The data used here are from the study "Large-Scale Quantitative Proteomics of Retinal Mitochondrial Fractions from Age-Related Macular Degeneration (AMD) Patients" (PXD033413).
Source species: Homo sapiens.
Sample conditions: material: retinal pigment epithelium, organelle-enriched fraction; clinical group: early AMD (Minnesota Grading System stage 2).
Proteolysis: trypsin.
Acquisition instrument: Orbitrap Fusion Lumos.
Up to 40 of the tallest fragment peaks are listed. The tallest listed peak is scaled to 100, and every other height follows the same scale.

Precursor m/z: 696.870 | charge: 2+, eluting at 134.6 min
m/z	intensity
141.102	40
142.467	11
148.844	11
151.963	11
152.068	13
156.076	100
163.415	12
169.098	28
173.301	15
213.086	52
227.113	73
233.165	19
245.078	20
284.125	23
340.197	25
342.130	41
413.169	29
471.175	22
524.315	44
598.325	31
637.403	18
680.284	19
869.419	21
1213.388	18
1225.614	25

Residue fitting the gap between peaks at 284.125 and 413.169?
The observed gap, 129.044, agrees with the residue mass of glutamate (E), 129.043.

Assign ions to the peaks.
{"a2": 141.102, "y1": 156.076, "b2": 169.098, "int. PD": 213.086, "y2": 227.113, "int. DE": 245.078, "b3": 284.125, "y3": 340.197, "int. PDE": 342.130, "b4": 413.169, "y5": 524.315, "y6": 637.403, "b8": 869.419}

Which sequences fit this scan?
APDEETLIALLAH
Estimated confidence: near certain, 99%

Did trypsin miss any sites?
Zero missed sites.

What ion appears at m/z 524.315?
The peak at m/z 524.315 is assigned to y5, which represents the last 5 residues (ALLAH), charge 1+.

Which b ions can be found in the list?
b2, b3, b4 and b8.

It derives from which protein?
Peptidyl-tRNA hydrolase 2, mitochondrial (PTRH2, Q9Y3E5), residues 120 to 132.